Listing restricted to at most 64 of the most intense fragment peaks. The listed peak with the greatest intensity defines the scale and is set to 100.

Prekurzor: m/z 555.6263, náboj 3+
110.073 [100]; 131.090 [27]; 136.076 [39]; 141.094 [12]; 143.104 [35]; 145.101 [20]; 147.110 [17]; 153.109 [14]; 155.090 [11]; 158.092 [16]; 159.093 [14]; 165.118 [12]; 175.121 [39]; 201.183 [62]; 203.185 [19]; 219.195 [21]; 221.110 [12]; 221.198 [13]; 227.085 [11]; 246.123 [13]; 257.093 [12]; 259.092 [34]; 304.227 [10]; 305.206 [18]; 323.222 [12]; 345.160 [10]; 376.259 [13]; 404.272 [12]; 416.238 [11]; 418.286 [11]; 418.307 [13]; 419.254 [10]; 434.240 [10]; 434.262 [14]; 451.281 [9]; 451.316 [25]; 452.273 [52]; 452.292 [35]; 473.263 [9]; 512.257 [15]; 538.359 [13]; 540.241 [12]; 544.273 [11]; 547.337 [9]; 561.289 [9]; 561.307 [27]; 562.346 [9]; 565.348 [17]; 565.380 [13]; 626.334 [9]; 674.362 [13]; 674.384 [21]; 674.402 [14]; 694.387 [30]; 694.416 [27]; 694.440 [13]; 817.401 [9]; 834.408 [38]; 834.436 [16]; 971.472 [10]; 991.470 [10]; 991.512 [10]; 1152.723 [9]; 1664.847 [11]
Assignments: y1 +R 175.121, y5 561.307, y6 +L 674.384, y7 +C[+57.0215] 834.408, y8 +H 971.472, b1 +[+304.2054]-F 452.273, b3 +IE 694.416, b4(2+) +H 416.238, b5 +C[+57.0215] 991.512, y1-NH3 158.092, y5-NH3 544.273, y7-NH3 817.401, internal C[+57.0215]LA 345.160, H immonium 110.073
Likeliest peptide: [+304.2054]-FIEHC[+57.0215]LATVDR (confidence 0.99)
Monoisotopic mass: 1663.8659 Da
Mass error: -5.3 ppm
Share of listed intensity explained: 32%
Bonds covered: 6 of 10
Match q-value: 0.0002
Observed mass: 1663.857 Da

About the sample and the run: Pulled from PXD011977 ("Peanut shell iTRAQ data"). organism=Arachis hypogaea. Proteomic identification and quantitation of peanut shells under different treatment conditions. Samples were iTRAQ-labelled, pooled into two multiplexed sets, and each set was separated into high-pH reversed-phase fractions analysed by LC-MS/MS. Conditions of this sample: run type: fraction series; material: shell; extract: high-pH reversed-phase peptide fraction; itraq channels: mixed treatment conditions. Cleaved with trypsin. The instrument used was TripleTOF 5600.